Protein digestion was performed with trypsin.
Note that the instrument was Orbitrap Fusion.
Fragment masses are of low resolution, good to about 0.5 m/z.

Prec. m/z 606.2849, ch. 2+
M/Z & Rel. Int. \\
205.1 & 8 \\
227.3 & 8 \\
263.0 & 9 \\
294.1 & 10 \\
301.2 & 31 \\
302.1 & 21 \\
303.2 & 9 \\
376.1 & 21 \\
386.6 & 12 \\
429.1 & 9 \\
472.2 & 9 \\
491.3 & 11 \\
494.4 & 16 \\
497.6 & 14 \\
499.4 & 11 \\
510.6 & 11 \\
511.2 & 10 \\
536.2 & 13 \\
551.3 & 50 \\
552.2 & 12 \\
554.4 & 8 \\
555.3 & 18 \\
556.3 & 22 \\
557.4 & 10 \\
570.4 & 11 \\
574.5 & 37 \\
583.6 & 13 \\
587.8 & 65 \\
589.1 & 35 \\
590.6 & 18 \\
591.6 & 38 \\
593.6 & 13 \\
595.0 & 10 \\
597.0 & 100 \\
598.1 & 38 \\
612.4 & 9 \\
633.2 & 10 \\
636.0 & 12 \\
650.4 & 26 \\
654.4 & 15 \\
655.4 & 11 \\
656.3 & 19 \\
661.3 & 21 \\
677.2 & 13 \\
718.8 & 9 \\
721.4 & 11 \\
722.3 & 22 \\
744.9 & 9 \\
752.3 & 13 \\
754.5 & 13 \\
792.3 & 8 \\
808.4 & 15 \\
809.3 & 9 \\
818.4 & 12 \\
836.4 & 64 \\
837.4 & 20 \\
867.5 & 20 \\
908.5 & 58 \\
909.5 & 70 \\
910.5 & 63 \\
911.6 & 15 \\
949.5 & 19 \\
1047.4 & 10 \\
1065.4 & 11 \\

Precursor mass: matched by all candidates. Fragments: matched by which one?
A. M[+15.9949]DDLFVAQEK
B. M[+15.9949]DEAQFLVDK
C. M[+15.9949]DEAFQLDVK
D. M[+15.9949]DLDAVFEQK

D = M[+15.9949]DLDAVFEQK. Matched b and y ions: 7 for A, 4 for B, 4 for C and 11 for D.

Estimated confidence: 0.99
Interpreted peaks: 551.3: y4, 650.4: y5, 721.4: y6, 836.4: y7, 949.5: y8, 263.0: b2, 376.1: b3, 491.3: b4, 661.3: b6, 808.4: b7, 1065.4: b9, 818.4: y7-H2O, 1047.4: b9-H2O, 597.0: precursor-H2O^2, 552.2: y4 M+1, 809.3: b7 M+1, 837.4: y7 M+1